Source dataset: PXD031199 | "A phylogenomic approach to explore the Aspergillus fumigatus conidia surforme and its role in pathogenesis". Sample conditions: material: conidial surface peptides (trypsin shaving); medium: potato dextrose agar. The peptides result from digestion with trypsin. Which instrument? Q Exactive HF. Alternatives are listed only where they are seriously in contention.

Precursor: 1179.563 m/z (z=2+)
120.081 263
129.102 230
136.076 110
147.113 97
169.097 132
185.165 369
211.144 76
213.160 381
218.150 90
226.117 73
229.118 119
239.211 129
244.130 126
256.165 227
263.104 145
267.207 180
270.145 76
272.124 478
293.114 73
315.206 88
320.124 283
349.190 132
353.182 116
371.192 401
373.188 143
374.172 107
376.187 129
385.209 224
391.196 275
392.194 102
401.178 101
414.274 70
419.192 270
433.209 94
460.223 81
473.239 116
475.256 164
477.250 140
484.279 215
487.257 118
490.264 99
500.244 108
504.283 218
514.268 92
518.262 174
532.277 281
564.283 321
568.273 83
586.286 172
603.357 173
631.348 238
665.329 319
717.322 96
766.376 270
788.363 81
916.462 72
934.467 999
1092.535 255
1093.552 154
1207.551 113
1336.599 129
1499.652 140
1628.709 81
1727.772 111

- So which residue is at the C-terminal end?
  K = lysine.

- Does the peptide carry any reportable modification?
  No reportable modification.

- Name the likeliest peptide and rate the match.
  {"VLFDGVVEYEDGTPATTSQMAK": "99%"}

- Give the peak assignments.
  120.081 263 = imm. F
129.102 230 = y1-18
136.076 110 = imm. Y
147.113 97 = y1
169.097 132 = int. PA
185.165 369 = a2
211.144 76 = ?
213.160 381 = b2
218.150 90 = y2
226.117 73 = ?
229.118 119 = int. VE
239.211 129 = ?
244.130 126 = ?
256.165 227 = int. GVV
263.104 145 = int. FD
267.207 180 = ?
270.145 76 = int. TPA
272.124 478 = int. DGV
293.114 73 = int. EY
315.206 88 = ?
320.124 283 = int. FDG
349.190 132 = y3
353.182 116 = ?
371.192 401 = int. DGVV
373.188 143 = ?
374.172 107 = ?
376.187 129 = int. LFD
385.209 224 = int. GVVE
391.196 275 = ?
392.194 102 = ?
401.178 101 = ?
414.274 70 = ?
419.192 270 = int. FDGV
433.209 94 = int. LFDG
460.223 81 = y4-17
473.239 116 = ?
475.256 164 = b4
477.250 140 = y4
484.279 215 = ?
487.257 118 = ?
490.264 99 = ?
500.244 108 = ?
504.283 218 = a5
514.268 92 = b5-18
518.262 174 = ?
532.277 281 = b5
564.283 321 = y5
568.273 83 = ?
586.286 172 = int. PATTSQ
603.357 173 = ?
631.348 238 = b6
665.329 319 = y6
717.322 96 = ?
766.376 270 = y7
788.363 81 = ?
916.462 72 = y9-18
934.467 999 = y9
1092.535 255 = y11
1093.552 154 = ?
1207.551 113 = ?
1336.599 129 = y13
1499.652 140 = ?
1628.709 81 = y15
1727.772 111 = y16

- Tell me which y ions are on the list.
  y1, y2, y3, y4, y5, y6, y7, y9, y11, y13, y15 and y16.

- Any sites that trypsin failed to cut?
  Missed sites: 0.

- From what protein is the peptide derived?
  quinol--cytochrome-c reductase (ABL_00379, A0A100I355, Aspergillus niger), residues 235 to 256; number of other genes with the same peptide: 7.